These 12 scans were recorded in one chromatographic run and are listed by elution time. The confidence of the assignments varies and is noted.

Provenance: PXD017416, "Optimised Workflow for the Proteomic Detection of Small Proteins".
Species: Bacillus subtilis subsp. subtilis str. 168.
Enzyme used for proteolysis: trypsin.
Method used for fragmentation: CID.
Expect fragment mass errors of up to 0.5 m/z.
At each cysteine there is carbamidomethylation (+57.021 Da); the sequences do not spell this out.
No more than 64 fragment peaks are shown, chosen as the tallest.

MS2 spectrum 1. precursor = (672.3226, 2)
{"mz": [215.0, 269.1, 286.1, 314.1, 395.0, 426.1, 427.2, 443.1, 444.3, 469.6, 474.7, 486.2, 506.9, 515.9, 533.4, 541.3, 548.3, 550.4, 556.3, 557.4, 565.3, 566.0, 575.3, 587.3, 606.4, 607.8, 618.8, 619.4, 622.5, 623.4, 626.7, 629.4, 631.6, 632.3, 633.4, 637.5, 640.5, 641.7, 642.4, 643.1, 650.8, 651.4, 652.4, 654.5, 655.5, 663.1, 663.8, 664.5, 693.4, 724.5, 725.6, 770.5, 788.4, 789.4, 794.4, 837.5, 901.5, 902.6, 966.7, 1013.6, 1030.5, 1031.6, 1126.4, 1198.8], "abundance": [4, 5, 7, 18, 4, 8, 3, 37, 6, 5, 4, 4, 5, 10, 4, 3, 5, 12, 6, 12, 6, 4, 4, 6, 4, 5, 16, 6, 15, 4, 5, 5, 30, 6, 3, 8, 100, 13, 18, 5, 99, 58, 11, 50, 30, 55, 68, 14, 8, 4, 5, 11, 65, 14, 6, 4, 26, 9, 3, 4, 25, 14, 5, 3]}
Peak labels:
y5	550.4
y6 +T	651.4
y7 +H	788.4
y8 +I	901.5
y9 +E	1030.5
y9^2	515.9
y10^2 +V	565.3
y11^2 +N	622.5
b2 +(carb)-GN	215.0
b3 +V	314.1
b4 +E	443.1
b5 +I	556.3
b6 +H	693.4
b7 +T	794.4
b10 +NAM(ox)	1126.4
y9-NH3	1013.6
b4-NH3	426.1
a3	286.1
precursor-H2O^2	663.1
b4-NH3 M+1	427.2
y6 M+1	652.4
y7 M+1	789.4
y8 M+1	902.6
y9 M+1	1031.6
Putative peptide: (carb)-GNVEIHTNAM(ox)AK (85%); none of these (15%)
Modifications: carbamylation on the N-terminus and oxidation on M10 | Monoisotopic mass: 1342.6299 Da | Precursor mass error: +0.5 ppm | Share of listed intensity explained: 42% | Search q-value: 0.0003 | Source protein: Dihydrolipoyl dehydrogenase (pdhD, P21880) | Organism: Bacillus subtilis

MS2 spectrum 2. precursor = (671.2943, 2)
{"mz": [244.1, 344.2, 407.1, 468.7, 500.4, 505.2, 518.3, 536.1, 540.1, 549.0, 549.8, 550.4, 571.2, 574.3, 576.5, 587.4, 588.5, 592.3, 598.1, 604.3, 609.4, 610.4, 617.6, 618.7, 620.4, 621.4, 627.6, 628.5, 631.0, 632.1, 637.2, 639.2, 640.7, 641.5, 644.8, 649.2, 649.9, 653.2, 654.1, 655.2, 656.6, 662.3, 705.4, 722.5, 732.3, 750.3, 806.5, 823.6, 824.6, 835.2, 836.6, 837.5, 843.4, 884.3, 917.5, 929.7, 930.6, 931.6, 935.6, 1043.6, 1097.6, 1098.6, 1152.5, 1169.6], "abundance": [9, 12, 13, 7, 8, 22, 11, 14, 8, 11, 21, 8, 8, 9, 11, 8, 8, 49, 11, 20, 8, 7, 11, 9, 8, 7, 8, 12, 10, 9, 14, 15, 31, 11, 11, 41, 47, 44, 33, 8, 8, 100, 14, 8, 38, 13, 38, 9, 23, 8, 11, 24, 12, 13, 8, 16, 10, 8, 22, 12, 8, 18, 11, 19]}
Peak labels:
y4	505.2
y5 +S	592.3
y6 +L	705.4
y7 +T	806.5
y8 +E	935.6
y9 +Y	1098.6
y9^2	549.8
y10 +A	1169.6
b2 +(carb)-EA	244.1
b3 +Y	407.1
b4 +E	536.1
b5 +T	637.2
b6 +L	750.3
b7 +S	837.5
y8-H2O	917.5
b4-H2O	518.3
b6-H2O	732.3
a6	722.5
precursor-H2O^2	662.3
Putative peptide: (carb)-EAYETLSDDQK (90%)
Modifications: carbamylation on the N-terminus | Monoisotopic mass: 1340.5732 Da | Precursor mass error: +0.6 ppm | Share of listed intensity explained: 43% | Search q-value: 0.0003 | Source protein: Chaperone protein DnaJ (dnaJ, P17631) | Organism: Bacillus subtilis

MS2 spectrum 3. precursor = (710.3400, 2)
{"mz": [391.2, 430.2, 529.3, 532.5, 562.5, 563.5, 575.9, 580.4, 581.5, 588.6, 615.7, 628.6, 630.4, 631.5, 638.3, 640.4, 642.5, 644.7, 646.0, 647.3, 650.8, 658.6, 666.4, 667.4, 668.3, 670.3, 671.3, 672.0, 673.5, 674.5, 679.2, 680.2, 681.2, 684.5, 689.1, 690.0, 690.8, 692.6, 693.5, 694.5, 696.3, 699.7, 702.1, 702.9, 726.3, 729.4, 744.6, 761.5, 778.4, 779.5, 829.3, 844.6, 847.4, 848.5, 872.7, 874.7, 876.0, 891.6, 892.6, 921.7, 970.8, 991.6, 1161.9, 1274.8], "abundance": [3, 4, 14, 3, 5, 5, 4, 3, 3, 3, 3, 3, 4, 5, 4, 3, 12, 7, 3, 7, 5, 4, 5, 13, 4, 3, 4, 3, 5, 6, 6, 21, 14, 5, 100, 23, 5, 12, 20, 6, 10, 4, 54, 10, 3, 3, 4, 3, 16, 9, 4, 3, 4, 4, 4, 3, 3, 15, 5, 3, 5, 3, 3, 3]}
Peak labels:
y4	562.5
y6 +SE	778.4
y7 +I	891.6
b3 +DWQ	430.2
b4 +V	529.3
b5 +I	642.5
b6 +S	729.4
y5-H2O	673.5
y5-NH3	674.5
y6-NH3	761.5
y6 M+1	779.5
y7 M+1	892.6
Putative peptide: DWQVISEEDKK(carb) (60%); DWQVISEEDK(carb)K (25%)
Same sequence; the site is what is uncertain.
Source protein: Uncharacterized protein YlbN (ylbN, O34445) | Organism: Bacillus subtilis

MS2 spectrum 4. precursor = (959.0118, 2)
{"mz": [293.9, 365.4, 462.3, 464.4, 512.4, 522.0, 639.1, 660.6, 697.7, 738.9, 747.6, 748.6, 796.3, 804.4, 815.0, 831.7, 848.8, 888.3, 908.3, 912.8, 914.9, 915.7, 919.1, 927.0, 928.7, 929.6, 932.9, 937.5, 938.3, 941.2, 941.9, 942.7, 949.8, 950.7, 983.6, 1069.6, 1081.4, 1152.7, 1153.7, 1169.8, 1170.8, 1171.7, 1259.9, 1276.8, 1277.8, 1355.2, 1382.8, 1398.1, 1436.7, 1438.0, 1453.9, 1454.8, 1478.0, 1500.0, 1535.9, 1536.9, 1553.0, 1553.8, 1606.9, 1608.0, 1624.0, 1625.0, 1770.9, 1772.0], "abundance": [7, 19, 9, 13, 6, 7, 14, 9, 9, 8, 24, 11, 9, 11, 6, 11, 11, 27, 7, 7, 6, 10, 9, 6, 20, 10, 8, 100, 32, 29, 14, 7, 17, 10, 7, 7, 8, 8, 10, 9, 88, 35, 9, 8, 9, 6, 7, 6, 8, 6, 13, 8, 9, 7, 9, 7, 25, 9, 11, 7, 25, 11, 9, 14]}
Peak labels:
y3 +AFK	365.4
y4 +V	464.4
y7 +PSV	747.6
y8 +T	848.8
y9 +T	949.8
y12 +GNR	1276.8
y12^2	639.1
y15^2 +NAE	796.3
y17^2 +IA	888.3
b5	512.4
b10	1069.6
b11 +T	1170.8
b14 +PSV	1453.9
b15 +V	1553.0
b16 +A	1624.0
y12-NH3	1259.9
b11-H2O	1152.7
b11-NH3	1153.7
b15-NH3	1535.9
b16-NH3	1606.9
y16^2 or y8-NH3	831.7
y7 M+1	748.6
y9 M+1	950.7
b11 M+1	1171.7
b14 M+1	1454.8
b15-NH3 M+1	1536.9
b15 M+1	1553.8
b16-NH3 M+1	1608.0
b16 M+1	1625.0
Putative peptide: (carb)-VIANAEGNRTTPSVVAFK (90%)
Modifications: carbamylation on the N-terminus | Monoisotopic mass: 1916.0116 Da | Precursor mass error: -1.3 ppm | Share of listed intensity explained: 51% | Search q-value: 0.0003 | Source protein: Chaperone protein DnaK (dnaK, P17820) | Organism: Bacillus subtilis

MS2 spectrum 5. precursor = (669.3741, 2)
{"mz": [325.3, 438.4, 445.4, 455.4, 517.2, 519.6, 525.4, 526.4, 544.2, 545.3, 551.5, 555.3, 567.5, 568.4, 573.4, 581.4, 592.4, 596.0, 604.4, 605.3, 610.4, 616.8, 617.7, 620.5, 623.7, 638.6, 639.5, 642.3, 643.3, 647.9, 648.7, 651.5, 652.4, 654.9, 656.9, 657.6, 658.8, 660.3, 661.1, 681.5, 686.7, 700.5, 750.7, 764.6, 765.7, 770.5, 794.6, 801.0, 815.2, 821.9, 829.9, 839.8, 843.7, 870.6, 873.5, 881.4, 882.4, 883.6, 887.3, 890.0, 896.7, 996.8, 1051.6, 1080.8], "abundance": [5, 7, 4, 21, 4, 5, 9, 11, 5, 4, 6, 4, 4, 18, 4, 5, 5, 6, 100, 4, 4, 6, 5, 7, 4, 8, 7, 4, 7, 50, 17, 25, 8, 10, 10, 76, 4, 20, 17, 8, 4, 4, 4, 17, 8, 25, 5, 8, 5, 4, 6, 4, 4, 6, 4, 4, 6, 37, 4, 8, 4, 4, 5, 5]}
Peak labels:
y4	445.4
y6 +PD	657.6
y7 +L	770.5
y8 +L	883.6
y9 +I	996.8
y11^2 +PN	604.4
b4	455.4
b5 +L	568.4
b6 +L	681.5
b3-NH3	325.3
b5-NH3	551.5
precursor-H2O^2	660.3
Putative peptide: (carb)-SPNILLPDANLK (90%)
Modifications: carbamylation on the N-terminus | Monoisotopic mass: 1336.7351 Da | Precursor mass error: -1.1 ppm | Share of listed intensity explained: 46% | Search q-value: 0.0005 | Source protein: Putative aldehyde dehydrogenase DhaS (dhaS, O34660) | Organism: Bacillus subtilis

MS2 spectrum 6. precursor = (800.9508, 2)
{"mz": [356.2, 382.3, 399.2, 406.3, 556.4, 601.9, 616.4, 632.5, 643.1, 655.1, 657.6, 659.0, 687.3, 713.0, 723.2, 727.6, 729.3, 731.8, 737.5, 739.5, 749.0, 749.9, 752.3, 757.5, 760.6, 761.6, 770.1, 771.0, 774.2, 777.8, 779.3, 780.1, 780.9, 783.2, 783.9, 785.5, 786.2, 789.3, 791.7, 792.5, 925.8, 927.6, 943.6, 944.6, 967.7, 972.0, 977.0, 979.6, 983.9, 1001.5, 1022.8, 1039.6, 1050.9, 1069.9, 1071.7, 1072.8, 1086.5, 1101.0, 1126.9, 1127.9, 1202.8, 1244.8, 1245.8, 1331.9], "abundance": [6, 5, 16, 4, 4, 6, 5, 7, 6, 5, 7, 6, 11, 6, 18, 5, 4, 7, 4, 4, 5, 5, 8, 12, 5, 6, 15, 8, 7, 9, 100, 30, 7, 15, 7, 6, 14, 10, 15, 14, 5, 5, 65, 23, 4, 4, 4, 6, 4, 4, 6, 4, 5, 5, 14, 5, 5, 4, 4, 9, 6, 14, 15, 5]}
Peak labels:
y4	406.3
y6 +IL	632.5
y9 +PDV	943.6
y10 +K	1071.7
y11 +M	1202.8
y12 +E	1331.9
y13^2 +L	723.2
b3 +(carb)-ILE	399.2
b6-H2O	737.5
a6	727.6
y9 M+1	944.6
y10 M+1	1072.8
Putative peptide: (carb)-ILEMKPDVILASTK (90%)
Modifications: carbamylation on the N-terminus | Monoisotopic mass: 1599.8906 Da | Precursor mass error: -2.2 ppm | Share of listed intensity explained: 26% | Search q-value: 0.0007 | Source protein: Iron-uptake system-binding protein (feuA, P40409) | Organism: Bacillus subtilis

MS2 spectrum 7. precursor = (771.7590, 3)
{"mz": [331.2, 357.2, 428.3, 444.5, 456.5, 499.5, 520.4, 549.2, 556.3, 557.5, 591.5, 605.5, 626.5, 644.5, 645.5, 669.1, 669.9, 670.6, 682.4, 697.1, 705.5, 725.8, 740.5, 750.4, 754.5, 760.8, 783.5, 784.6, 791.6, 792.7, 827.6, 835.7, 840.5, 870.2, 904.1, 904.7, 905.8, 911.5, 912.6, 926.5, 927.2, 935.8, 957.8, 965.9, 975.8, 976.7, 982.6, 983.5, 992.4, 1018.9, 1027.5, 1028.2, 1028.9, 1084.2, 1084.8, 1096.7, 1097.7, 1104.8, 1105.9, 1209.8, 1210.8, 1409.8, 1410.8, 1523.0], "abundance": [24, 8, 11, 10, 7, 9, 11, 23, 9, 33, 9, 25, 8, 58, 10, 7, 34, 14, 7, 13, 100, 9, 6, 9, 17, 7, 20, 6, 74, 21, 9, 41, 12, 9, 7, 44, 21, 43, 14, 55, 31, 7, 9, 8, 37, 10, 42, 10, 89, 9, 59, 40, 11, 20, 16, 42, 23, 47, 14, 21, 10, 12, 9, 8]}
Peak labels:
y3 +AIK	331.2
y4 +L	444.5
y5 +I	557.5
y6 +S	644.5
y7 +F	791.6
y8 +I	904.7
y9 +A	975.8
y10 +E	1104.8
b7	783.5
b8 +G	840.5
b9 +A	911.5
b9^2	456.5
b10 +A	982.6
b11^2 +G	520.4
b12 +G	1096.7
b12^2	549.2
b13 +I	1209.8
b13^2	605.5
b14^2 +E	669.9
b15 +A	1409.8
b15^2	705.5
b16 +I	1523.0
b17^2 +F	835.7
b19^2 +SI	935.8
b20^2 +L	992.4
b21^2 +A	1027.5
b22^2 +I	1084.2
b18-H2O^2 or y18-H2O^2	870.2
y6 M+1	645.5
b7 M+1	784.6
y7 M+1	792.7
y8 M+1	905.8
b9 M+1	912.6
y9 M+1	976.7
b10 M+1	983.5
b12 M+1	1097.7
y10 M+1	1105.9
b13 M+1	1210.8
b15 M+1	1410.8
Putative peptide: (carb)-SMTGHLLGAAGGIEAIFSILAIK (35%); none of these (65%)

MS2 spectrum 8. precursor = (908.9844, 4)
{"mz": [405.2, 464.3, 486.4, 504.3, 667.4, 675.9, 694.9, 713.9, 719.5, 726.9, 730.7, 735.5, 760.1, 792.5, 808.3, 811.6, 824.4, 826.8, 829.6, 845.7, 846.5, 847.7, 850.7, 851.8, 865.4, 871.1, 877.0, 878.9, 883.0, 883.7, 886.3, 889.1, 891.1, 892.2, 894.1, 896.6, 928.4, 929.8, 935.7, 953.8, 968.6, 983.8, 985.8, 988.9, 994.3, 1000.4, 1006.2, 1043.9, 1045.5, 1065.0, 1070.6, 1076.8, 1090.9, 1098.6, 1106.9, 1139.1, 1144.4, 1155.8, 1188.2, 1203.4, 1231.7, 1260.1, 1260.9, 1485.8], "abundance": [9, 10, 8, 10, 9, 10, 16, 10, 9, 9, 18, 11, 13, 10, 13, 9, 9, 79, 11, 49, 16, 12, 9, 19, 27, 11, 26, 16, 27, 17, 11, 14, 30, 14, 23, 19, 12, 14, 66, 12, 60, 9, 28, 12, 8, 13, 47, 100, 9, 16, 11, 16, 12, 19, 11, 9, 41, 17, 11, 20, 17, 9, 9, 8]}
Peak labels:
y6	735.5
y8 +AF	953.8
y9 +H	1090.9
y15^2	851.8
y23^3	826.8
y24^3 +G	845.7
y27^3 +VGI	935.7
y28^3 +V	968.6
y29^3 +L	1006.2
y30^3 +L	1043.9
y33^3 +SDV	1144.4
b4	405.2
b5 +V	504.3
b7 +LL	730.7
b8 +V	829.6
b10 +VG	985.8
b11 +I	1098.6
b12 +G	1155.8
b5-H2O	486.4
b8-H2O	811.6
y20-H2O^2 or y31^3	1076.8
Putative peptide: SDSDVLLVVGIGGSYLGARAAIEALNHAFYNTLPK selected as M+1 (90%)
Modifications: none | Monoisotopic mass: 3630.9046 Da | Share of listed intensity explained: 52% | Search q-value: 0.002 | Source protein: Glucose-6-phosphate isomerase (pgi, P80860) | Organism: Bacillus subtilis

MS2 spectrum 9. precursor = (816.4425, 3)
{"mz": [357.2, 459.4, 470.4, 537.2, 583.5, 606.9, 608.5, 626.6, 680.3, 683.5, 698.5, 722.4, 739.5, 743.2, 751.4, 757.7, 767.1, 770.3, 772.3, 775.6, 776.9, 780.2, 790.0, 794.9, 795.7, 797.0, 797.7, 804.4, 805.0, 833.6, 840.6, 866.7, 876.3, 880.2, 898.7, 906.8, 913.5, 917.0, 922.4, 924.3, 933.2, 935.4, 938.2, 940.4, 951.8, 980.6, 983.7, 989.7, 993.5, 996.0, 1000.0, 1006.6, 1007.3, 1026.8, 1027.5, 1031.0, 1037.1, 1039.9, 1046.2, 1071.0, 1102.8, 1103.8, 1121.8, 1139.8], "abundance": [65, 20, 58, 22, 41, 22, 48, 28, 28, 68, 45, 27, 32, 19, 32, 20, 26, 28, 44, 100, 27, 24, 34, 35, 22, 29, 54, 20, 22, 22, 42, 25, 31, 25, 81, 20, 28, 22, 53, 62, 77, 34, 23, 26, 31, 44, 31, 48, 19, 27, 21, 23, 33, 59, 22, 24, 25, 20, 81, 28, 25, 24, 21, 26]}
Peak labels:
y6	608.5
y7 +M	739.5
y8 +T	840.6
y11 +GIE	1139.8
y15^2	775.6
y18^2 +DVT	933.2
y19^2 +L	989.7
y20^2 +L	1046.2
b3 +(carb)-DVV	357.2
b4 +L	470.4
b5 +L	583.5
b6 +D	698.5
b7 +V	797.7
b8 +T	898.7
b13^2	683.5
b20^2	1027.5
y7-NH3	722.4
b18-H2O^2	940.4
Putative peptide: (carb)-DVVLLDVTPLSLGIETMGGVFTK (90%)
Modifications: carbamylation on the N-terminus | Monoisotopic mass: 2446.3029 Da | Precursor mass error: +1.1 ppm | Share of listed intensity explained: 42% | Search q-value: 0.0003 | Source protein: Chaperone protein DnaK (dnaK, P17820) | Organism: Bacillus subtilis

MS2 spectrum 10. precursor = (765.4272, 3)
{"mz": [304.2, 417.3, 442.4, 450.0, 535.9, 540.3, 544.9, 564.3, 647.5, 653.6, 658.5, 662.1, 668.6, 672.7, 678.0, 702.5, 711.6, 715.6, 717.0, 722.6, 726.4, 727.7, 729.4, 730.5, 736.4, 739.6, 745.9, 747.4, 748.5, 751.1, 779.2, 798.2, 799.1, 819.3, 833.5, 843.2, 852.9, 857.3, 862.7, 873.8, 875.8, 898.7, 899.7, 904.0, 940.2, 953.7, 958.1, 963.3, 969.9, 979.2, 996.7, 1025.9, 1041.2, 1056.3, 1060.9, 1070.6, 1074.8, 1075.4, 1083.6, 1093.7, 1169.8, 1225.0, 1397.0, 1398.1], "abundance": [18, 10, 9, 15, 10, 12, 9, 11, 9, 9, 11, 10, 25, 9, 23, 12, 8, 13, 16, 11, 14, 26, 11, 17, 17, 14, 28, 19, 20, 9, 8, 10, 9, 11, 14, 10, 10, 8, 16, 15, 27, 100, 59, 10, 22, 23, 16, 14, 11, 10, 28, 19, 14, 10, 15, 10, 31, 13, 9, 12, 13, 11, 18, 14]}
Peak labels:
y6	672.7
y8 +PE	898.7
y8^2	450.0
y11 +VNI	1225.0
y15^2	819.3
y16^2 +L	875.8
y19^2 +ELQ	1060.9
b2 +(carb)-ME	304.2
b3 +L	417.3
b5 +QL	658.5
b6 +A	729.4
b9 +LDL	1070.6
b10 +V	1169.8
b12 +NI	1397.0
b16^2	904.0
b19^2 +ELV	1074.8
y8 M+1	899.7
b12 M+1	1398.1
Putative peptide: (carb)-MELQLALDLVNIPEAIELVK (85%); none of these (15%)
Modifications: carbamylation on the N-terminus | Monoisotopic mass: 2293.2603 Da | Precursor mass error: -0.2 ppm | Share of listed intensity explained: 38% | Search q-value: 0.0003 | Source protein: 3-hexulose-6-phosphate synthase (hxlA, P42405) | Organism: Bacillus subtilis

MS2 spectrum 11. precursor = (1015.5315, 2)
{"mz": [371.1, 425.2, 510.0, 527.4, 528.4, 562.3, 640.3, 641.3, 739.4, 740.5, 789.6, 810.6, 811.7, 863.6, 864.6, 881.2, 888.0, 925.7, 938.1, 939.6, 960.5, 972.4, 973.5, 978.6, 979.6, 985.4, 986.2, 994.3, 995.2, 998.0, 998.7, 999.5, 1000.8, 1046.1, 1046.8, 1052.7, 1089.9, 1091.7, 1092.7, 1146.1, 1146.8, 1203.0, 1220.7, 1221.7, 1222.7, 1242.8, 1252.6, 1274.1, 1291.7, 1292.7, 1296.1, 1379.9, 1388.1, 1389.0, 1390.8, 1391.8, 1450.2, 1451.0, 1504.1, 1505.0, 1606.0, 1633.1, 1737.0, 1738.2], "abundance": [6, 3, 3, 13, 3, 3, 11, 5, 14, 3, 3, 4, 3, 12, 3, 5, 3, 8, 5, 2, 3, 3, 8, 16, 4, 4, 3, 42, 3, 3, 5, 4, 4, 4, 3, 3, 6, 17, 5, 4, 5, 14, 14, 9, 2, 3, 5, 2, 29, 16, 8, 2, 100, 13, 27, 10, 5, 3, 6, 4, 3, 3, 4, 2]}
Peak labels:
y3 +MFK	425.2
y4 +H	562.3
y7 +TSL	863.6
y8 +D	978.6
y9 +I	1091.7
y10 +E	1220.7
y11 +A	1291.7
y12 +V	1390.8
y14 +EI	1633.1
y15^2 +Q	881.2
b4	527.4
b5 +I	640.3
b6 +V	739.4
b7 +A	810.6
b8 +E	939.6
b9 +I	1052.7
b14	1606.0
b15 +M	1737.0
y8-H2O	960.5
b4 M+1	528.4
b5 M+1	641.3
b6 M+1	740.5
b7 M+1	811.7
y7 M+1	864.6
y8 M+1	979.6
y9 M+1	1092.7
y10 M+1	1221.7
y11 M+1	1292.7
y12 M+1	1391.8
b15 M+1	1738.2
Putative peptide: (carb)-LIQEIVAEIDTSLHMFK (90%)
Modifications: carbamylation on the N-terminus | Monoisotopic mass: 2029.0554 Da | Precursor mass error: -3.4 ppm | Share of listed intensity explained: 46% | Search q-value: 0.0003 | Source protein: Methyl-accepting chemotaxis protein McpB (mcpB, P39215) | Organism: Bacillus subtilis

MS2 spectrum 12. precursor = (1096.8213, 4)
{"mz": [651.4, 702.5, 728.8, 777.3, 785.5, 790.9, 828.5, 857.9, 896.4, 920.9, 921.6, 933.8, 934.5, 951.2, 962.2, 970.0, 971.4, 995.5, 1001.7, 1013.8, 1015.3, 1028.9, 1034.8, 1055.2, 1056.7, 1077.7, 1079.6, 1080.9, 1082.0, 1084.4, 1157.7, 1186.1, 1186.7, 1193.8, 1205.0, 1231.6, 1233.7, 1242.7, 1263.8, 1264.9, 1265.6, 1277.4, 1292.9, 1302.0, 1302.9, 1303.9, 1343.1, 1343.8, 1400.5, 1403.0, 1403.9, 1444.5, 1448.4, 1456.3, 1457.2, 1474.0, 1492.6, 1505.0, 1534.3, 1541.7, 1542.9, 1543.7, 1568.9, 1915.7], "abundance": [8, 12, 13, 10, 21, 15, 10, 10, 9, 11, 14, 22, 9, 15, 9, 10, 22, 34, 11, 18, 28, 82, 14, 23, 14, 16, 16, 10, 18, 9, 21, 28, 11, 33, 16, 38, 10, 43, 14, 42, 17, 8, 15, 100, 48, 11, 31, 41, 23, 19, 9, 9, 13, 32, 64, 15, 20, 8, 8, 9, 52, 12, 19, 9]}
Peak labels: no ion series assigned
Putative peptide: unidentified